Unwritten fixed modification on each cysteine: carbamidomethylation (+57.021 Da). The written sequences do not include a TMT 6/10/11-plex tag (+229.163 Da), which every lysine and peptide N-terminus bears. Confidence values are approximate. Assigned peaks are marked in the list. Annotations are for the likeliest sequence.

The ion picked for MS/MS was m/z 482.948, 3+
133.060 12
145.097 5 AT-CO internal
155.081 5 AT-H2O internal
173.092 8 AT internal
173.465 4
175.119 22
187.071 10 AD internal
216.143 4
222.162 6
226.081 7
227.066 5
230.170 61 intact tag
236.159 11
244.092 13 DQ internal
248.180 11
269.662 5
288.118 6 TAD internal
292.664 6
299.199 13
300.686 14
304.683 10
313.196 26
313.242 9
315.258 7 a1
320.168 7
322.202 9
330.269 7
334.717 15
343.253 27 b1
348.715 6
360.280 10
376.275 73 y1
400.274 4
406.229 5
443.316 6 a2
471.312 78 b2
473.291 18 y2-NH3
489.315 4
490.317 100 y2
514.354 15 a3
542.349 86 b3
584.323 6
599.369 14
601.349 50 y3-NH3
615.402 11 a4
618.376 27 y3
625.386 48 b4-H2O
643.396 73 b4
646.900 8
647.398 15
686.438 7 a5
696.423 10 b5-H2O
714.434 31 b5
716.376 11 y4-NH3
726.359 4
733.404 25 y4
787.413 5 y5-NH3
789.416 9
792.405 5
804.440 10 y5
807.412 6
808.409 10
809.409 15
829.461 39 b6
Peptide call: LQATADQNK, 99%
Modified residues: only the fixed ones
Theoretical neutral mass: 1445.8244 Da
Matched intensity: 73%
Bonds covered: 8 of 8
Species: Chaetomium thermophilum
Measured neutral mass: 1445.822 Da
Residues the ladder does not order: none

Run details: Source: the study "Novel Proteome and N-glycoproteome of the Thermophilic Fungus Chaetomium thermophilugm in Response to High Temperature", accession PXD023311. Species sampled: Thermochaetoides thermophila. The digestion used trypsin. The measurements used Q Exactive Plus as the mass spectrometer and HCD for fragmentation.